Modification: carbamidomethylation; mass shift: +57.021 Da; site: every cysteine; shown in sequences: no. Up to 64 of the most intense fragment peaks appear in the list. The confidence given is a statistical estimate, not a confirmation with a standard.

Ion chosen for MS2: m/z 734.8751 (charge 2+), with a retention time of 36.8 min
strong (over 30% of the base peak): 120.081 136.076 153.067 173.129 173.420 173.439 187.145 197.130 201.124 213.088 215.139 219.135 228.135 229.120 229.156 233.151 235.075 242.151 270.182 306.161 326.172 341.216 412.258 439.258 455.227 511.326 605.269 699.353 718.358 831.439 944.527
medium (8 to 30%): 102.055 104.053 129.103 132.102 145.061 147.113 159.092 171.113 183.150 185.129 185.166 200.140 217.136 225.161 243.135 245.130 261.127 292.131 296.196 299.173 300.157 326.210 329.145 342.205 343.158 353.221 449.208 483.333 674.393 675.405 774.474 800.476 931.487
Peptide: VGLAGLYQEASM(ox)LT, probability 80%; or other, probability 20%
Measured neutral mass: 1467.736 Da
Fragment assignments: 102.055 -> y1-H2O; 104.053 -> imm(M); 129.103 -> a2; 136.076 -> imm(Y); 215.139 -> y2-H2O; 233.151 -> y2; 242.151 -> internal GLA; 270.182 -> b3; 299.173 -> internal GLAG; 329.145 -> internal QEA; 341.216 -> b4; 449.208 -> y4-H2O; 483.333 -> a6; 511.326 -> b6; 674.393 -> b7; 931.487 -> b9

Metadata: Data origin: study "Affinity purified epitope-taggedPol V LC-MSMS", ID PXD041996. Sampled organism(s): Arabidopsis thaliana. Experimental condition: strain: T87 cell line; material: cultured cells; genotype: stably expressing 3xFLAG-10xHis-NRPE1 and GFP; extract: anti-FLAG affinity purified Pol V complex; medium: JPL3 medium. Cleaved with trypsin. Instrument: Q Exactive, HCD.